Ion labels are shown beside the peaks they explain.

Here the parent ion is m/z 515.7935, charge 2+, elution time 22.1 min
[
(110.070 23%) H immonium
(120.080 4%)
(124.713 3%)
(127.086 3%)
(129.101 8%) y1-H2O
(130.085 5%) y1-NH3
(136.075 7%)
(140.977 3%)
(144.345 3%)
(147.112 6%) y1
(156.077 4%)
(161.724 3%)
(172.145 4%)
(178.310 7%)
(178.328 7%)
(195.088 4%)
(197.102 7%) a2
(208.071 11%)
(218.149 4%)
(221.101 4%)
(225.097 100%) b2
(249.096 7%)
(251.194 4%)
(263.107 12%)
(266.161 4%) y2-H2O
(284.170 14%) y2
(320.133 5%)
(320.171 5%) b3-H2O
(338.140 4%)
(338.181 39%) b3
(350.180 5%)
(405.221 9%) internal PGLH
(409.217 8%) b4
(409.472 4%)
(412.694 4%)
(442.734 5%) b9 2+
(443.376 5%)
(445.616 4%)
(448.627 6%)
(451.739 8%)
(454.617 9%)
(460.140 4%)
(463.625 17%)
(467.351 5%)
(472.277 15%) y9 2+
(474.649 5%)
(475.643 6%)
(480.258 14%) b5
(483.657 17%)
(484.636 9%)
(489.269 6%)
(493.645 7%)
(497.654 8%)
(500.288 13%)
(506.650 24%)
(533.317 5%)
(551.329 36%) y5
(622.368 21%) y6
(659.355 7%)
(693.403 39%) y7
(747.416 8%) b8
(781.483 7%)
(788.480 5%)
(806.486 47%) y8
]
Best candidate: SHLAAPGLHK - 99%
Chemical formula: C46H75N15O12
Calculated monoisotopic mass: 1029.5720 Da
Backbone bonds with an ion: 7 of 9
Neutral mass: 1029.572 Da

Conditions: Species listed for the study: Yarrowia lipolytica and Rhodotorula toruloides. Conditions of this sample: strain: IFO0880; material: cells; method: label-free data-dependent acquisition, Orbitrap Fusion Lumos. The proteins had been digested by trypsin. Fragmentation = HCD.